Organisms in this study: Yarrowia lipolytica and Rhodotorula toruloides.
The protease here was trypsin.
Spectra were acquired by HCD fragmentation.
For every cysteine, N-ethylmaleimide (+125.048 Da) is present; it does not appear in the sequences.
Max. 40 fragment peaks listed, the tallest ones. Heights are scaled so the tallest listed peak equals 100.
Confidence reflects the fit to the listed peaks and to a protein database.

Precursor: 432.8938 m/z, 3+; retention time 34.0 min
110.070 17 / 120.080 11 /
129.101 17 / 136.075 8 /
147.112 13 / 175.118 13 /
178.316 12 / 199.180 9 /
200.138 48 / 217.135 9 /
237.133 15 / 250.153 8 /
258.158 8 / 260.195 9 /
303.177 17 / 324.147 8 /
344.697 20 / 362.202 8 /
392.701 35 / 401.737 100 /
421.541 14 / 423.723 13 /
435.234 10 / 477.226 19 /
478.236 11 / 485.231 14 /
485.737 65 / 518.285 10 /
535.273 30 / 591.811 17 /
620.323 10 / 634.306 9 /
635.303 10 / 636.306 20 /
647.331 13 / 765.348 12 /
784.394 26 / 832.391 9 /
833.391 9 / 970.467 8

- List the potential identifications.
  - NIVWHEGVSQK: 99%

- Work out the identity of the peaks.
  H immonium (110.070) | y1-H2O+ (129.101) | y1+ (147.112) | a2+ (200.138) | y3+ (362.202) | y7++ (392.701) | y8-NH3++ (477.226) | y8++ (485.737) | y5+ (518.285) | y9++ (535.273) | y10++ (591.811) | y6+ (647.331) | y7+ (784.394) | y8+ (970.467)

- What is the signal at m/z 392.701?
  That peak, m/z 392.701, is y7++: the last 7 residues (HEGVSQK), charge 2+.